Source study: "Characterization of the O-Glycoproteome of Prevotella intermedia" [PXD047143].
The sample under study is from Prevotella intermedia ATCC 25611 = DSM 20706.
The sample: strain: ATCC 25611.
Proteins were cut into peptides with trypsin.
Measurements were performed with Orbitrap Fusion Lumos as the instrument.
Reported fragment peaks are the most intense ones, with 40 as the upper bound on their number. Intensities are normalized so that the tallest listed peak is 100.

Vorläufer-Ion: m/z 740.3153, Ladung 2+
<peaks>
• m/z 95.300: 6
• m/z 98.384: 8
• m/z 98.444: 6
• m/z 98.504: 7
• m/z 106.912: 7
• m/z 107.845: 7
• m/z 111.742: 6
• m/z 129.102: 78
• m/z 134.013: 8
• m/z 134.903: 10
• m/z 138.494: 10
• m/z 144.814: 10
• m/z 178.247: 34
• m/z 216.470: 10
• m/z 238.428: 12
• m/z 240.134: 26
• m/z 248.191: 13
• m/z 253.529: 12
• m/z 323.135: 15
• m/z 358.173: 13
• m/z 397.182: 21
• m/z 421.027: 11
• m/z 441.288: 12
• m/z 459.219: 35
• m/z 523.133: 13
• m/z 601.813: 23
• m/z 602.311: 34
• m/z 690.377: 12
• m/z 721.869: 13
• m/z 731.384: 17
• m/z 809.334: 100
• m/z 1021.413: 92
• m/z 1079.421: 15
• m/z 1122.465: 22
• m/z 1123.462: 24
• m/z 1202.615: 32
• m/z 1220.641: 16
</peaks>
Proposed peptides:
  DNKTPDPSDM[+31.9898]EAK | doubtful
Labelled peaks:
129.10	y1-H2O+
358.17	b3+
459.22	b4+
809.33	y7+
1021.41	y9+
1122.47	y10+
1123.46	y10+ isotope